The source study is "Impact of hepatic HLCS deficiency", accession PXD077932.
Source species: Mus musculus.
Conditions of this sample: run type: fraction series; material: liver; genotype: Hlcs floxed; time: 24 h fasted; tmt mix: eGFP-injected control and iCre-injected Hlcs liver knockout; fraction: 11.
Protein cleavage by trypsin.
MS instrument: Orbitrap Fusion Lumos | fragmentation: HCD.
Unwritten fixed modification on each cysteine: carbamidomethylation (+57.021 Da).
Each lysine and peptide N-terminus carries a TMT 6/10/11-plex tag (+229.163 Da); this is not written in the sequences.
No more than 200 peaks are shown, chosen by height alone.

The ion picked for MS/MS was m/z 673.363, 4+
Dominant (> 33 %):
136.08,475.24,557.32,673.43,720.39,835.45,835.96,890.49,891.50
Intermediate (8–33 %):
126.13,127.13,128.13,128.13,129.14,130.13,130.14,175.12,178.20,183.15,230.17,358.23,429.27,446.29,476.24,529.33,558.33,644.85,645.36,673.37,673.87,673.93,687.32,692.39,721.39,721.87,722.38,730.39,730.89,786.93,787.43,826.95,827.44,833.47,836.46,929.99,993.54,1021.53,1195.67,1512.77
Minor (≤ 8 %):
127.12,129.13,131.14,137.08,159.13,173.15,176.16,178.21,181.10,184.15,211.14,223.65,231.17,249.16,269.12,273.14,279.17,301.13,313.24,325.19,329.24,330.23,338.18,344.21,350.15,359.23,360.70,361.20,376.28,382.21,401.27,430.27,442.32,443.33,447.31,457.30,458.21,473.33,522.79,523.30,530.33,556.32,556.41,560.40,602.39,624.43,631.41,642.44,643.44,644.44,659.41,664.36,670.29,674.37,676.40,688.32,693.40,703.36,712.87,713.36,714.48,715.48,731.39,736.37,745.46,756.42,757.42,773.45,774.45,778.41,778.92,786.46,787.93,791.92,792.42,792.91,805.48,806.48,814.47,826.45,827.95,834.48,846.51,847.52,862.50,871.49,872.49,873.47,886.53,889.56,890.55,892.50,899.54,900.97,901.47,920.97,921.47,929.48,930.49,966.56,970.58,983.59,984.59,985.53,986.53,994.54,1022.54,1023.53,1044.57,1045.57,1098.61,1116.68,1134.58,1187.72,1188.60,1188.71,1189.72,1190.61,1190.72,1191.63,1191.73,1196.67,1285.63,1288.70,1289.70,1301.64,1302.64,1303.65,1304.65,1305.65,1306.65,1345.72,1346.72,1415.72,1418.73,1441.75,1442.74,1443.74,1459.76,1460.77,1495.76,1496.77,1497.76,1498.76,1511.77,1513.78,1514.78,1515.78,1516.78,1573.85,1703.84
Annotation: 175.12 (y(1)), 338.18 (y(2)), 475.24 (y(3)), 687.32 (y(5)), 1044.57 (y(6)), 522.79 (y(6)^2+), 1288.70 (y(8)), 644.85 (y(8)^2+), 1459.76 (y(10)), 730.39 (y(10)^2+), 786.93 (y(11)^2+), 835.45 (y(12)^2+), 900.97 (y(13)^2+), 929.48 (y(14)^2+), 358.23 (b(1)), 429.27 (b(2)), 557.32 (b(3)), 720.39 (b(4)), 833.47 (b(5)), 890.49 (b(6)), 1021.53 (b(7)), 1345.72 (b(10)), 458.21 (y(3)-NH3), 670.29 (y(5)-NH3), 664.36 (y(9)-H2O^2+), 1441.75 (y(10)-H2O), 721.87 (y(10)-NH3^2+), 826.45 (y(12)-H2O^2+), 826.95 (y(12)-NH3^2+), 920.97 (y(14)-NH3^2+), 703.36 (b(4)-NH3), 873.47 (b(6)-NH3), 330.23 (a(1)), 401.27 (a(2)), 529.33 (a(3)), 692.39 (a(4)), 805.48 (a(5)), 862.50 (a(6)), 993.54 (a(7)), 673.37 (precursor^4+), 183.15 (int(PI-CO)), 211.14 (int(PI)), 269.12 (int(NGP)), 273.14 (int(HY-CO)), 301.13 (int(HY)), 325.19 (int(PIN)), 350.15 (int(PDH)), 382.21 (int(PING)), 602.39 (int(PFK)), 659.41 (int(GPFK)), 814.47 (int(PFKPD)), 136.08 (imm Y), 230.17 (intact tag), 126.13 (reporter), 127.12 (reporter), 127.13 (reporter), 128.13 (reporter), 128.13 (reporter), 129.13 (reporter), 129.14 (reporter), 130.13 (reporter), 130.14 (reporter), 131.14 (reporter), 137.08 (imm Y isotope), 184.15 (int(PI-CO) isotope), 231.17 (intact tag isotope), 359.23 (b(1) isotope), 430.27 (b(2) isotope), 476.24 (y(3) isotope), 523.30 (y(6)^2+ isotope), 530.33 (a(3) isotope), 558.33 (b(3) isotope), 645.36 (y(8)^2+ isotope), 688.32 (y(5) isotope), 693.40 (a(4) isotope), 721.39 (b(4) isotope), 722.38 (y(10)-NH3^2+ isotope), 730.89 (y(10)^2+ isotope), 731.39 (y(10)^2+ 2nd isotope), 787.43 (y(11)^2+ isotope), 787.93 (y(11)^2+ 2nd isotope), 806.48 (a(5) isotope), 827.44 (y(12)-NH3^2+ isotope), 827.95 (y(12)-NH3^2+ 2nd isotope), 834.48 (b(5) isotope), 835.96 (y(12)^2+ isotope), 836.46 (y(12)^2+ 2nd isotope), 891.50 (b(6) isotope), 892.50 (b(6) 2nd isotope), 901.47 (y(13)^2+ isotope), 921.47 (y(14)-NH3^2+ isotope), 929.99 (y(14)^2+ isotope), 930.49 (y(14)^2+ 2nd isotope), 994.54 (a(7) isotope), 1022.54 (b(7) isotope), 1023.53 (b(7) 2nd isotope), 1289.70 (y(8) isotope), 1346.72 (b(10) isotope), 1442.74 (y(10)-H2O isotope), 1443.74 (y(10)-H2O 2nd isotope), 1460.77 (y(10) isotope)
First choice: QAQYLGMPINGPFKPDHYR (prob. 99%)
Modified residues: only the fixed ones
Bond coverage: 16 of 18
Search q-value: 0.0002
Stretches of unproven order: P12-F13, P15-D16